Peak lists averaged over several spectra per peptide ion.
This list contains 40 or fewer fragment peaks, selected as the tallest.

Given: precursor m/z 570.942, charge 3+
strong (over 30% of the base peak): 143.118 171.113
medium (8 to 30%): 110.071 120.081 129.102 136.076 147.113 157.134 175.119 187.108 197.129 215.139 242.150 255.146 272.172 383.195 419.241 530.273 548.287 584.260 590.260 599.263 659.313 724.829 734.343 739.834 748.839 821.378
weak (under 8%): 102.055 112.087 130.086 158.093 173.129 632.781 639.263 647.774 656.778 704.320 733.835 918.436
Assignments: 175.119 [y1 +R], 272.172 [y2 +P], 419.241 [y3 +F], 548.287 [y4 +E], 734.343 [y6 +GE], 821.378 [y7 +S], 918.436 [y8 +P], 171.113 [b2 +GL], 242.150 [b3 +A], 158.093 [y1-NH3], 255.146 [y2-NH3], 530.273 [y4-H2O], 659.313 [y5-H2O], 143.118 [a2], 102.055 [imm(E)], 112.087 [imm(R-NH3)], 120.081 [imm(F)]
Top candidate: GLAIDTALPSGEEFPR with a potassium ion in place of a proton (+37.956 Da); the site is not settled
Probability: 0.99
Source protein: Glucans biosynthesis protein G (mdoG, P33136)
Protein's organism: Escherichia coli

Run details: Sample: Escherichia coli. Fragmentation technique: HCD.